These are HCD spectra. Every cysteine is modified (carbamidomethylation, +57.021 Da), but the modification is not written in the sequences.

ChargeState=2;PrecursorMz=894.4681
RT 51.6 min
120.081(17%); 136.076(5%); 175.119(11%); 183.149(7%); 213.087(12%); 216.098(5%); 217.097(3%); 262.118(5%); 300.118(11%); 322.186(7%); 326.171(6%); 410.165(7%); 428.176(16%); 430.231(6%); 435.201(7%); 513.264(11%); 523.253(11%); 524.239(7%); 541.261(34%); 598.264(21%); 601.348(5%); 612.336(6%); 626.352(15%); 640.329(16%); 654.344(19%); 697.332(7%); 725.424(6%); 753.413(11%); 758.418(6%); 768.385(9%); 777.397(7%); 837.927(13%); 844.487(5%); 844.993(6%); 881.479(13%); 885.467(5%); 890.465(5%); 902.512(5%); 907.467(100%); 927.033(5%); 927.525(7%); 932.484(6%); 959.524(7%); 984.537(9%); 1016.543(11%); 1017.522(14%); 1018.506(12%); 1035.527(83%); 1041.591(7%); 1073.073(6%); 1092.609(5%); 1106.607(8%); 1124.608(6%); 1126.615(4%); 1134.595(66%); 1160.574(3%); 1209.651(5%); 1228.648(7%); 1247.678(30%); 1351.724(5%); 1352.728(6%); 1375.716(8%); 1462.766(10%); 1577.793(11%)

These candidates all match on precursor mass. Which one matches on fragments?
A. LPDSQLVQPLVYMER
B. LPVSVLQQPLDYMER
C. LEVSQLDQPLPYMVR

Answer: A
Per candidate, the matched b and y ions number 16 for A, 5 for B and 2 for C.

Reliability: very high
Annotated peaks: y1 at 175.119, y3 at 435.201, y4 at 598.264, y5 at 697.332, y7 at 907.467, y8 at 1035.527, y9 at 1134.595, y10 at 1247.678, y12 at 1462.766, y13 at 1577.793, y14++ at 837.927, b3 at 326.171, b5 at 541.261, b6 at 654.344, b7 at 753.413, b8 at 881.479, y8-H2O at 1017.522, y8-NH3 at 1018.506, b5-H2O at 523.253, b5-NH3 at 524.239, a2 at 183.149, a5 at 513.264, a6 at 626.352, prec-H2O++ at 885.467, internal PD at 213.087, internal SQ at 216.098, internal PDS at 300.118, internal PDSQ at 428.176, internal PDSQLV at 640.329, immonium Y at 136.076